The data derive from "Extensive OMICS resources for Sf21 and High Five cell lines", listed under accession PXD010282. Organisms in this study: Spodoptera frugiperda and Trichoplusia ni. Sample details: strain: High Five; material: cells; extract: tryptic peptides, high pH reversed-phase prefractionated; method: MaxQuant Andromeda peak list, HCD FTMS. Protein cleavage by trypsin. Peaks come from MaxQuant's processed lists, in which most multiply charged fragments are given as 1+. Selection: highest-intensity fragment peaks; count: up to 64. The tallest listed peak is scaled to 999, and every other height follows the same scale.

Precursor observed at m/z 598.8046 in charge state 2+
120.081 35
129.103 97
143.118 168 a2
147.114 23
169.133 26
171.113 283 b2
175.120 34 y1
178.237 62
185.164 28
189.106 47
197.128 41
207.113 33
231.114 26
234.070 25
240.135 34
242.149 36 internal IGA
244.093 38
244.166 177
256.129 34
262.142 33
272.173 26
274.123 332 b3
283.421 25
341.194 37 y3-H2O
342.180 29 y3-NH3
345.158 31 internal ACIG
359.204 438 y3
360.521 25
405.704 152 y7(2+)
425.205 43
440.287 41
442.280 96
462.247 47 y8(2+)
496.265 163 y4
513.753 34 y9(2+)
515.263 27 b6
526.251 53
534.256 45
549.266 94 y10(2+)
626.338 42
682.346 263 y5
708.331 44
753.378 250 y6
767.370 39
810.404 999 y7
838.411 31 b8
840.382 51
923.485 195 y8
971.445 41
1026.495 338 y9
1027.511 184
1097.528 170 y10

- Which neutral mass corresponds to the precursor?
  1195.595 Da, i.e. (m/z − 1.00728) × 2.

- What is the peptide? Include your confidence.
  VACIGAWHPSR
Estimated probability: 99%
Alternative assignments: none in contention